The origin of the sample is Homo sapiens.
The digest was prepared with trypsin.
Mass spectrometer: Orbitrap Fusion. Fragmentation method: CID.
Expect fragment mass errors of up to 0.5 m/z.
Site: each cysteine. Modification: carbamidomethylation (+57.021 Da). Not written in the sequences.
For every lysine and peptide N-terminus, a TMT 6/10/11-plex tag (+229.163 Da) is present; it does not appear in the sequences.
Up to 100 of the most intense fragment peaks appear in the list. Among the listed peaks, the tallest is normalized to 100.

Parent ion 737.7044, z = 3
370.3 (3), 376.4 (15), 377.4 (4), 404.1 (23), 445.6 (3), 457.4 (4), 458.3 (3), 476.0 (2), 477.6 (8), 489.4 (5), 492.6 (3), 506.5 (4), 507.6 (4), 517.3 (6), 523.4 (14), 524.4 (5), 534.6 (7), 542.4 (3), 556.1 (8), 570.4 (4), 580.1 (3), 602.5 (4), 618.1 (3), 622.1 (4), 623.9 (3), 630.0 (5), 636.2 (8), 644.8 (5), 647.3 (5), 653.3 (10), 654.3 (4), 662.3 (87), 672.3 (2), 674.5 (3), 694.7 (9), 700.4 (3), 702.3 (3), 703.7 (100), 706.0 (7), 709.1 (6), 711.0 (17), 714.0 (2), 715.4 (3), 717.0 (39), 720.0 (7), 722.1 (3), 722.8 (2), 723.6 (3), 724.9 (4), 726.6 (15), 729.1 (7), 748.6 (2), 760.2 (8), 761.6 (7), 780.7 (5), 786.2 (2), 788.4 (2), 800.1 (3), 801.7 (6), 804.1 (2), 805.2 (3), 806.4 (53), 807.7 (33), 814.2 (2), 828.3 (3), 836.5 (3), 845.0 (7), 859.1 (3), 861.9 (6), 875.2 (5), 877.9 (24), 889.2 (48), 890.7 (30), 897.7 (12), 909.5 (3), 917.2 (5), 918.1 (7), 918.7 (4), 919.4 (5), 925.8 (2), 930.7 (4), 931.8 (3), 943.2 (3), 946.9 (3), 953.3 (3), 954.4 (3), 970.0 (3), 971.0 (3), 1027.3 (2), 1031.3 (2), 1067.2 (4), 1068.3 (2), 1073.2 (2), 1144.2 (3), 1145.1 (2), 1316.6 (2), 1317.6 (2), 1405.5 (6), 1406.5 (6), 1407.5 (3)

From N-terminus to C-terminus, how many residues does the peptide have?
Peptide length = 15 residues.

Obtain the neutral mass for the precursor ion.
Result 2210.091 Da; calc: (m/z − 1.00728) × 3.

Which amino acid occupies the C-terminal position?
It is lysine (K).

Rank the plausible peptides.
GDNMLEPSANM[Oxidation]PWFK (0.99)

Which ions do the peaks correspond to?
| m/z | ion |
|---|---|
| 376.4 | y_1 |
| 523.4 | y_2 |
| 806.4 | y_4 |
| 404.1 | y_4^2 |
| 662.3 | y_9^2 |
| 726.6 | y_10^2 |
| 647.3 | b_4 |
| 760.2 | b_5 |
| 889.2 | b_6 |
| 1405.5 | b_11 |
| 703.7 | b_11^2 |
| 653.3 | y_9-17^2 or y_9-18^2 |
| 694.7 | b_11-18^2 or b_11-17^2 |
| 377.4 | y_1 M+1 |
| 524.4 | y_2 M+1 |
| 1406.5 | b_11 M+1 |

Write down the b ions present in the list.
b4, b5, b6 and b11.

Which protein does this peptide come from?
Elongation factor 1-alpha 1 (EEF1A1, P68104), residues 198 to 212; it is shared, with other genes numbering 1.

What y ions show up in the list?
y1, y2, y4, y9 and y10.